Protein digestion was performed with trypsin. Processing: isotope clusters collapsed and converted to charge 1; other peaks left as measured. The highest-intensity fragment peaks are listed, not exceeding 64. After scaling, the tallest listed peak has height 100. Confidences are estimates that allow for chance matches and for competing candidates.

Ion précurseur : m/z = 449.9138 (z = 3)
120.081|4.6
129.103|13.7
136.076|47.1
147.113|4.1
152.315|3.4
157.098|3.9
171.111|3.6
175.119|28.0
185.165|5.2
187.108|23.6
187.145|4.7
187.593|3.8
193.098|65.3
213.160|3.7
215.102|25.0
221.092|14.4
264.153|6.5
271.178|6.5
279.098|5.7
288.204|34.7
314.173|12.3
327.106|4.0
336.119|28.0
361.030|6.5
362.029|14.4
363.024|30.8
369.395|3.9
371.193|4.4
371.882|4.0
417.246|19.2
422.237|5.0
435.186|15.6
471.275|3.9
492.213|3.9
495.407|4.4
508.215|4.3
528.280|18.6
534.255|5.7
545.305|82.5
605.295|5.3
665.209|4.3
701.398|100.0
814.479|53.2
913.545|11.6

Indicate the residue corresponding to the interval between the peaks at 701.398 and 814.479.
The two peaks differ by 113.081; this matches leucine or isoleucine (L/I), residue mass 113.084.

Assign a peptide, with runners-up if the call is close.
GYDVVLGVQEIR, probability 0.99

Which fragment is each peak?
y1 +R	175.12
y2 +I	288.20
y3 +E	417.25
y4 +Q	545.31
y6 +GV	701.40
y7 +L	814.48
y8 +V	913.55
b2 +GY	221.09
b3 +D	336.12
b4 +V	435.19
b5 +V	534.26
y2-NH3	271.18
y4-NH3	528.28
y4-H2O++	264.15
a2	193.10
internal-GV-CO	129.10
internal-GV	157.10
internal-LG	171.11
internal-VL-CO	185.17
internal-DV-CO	187.11
internal-VL	213.16
internal-DV	215.10
internal-YD	279.10
internal-DVV	314.17
internal-QEI	371.19
Y immonium	136.08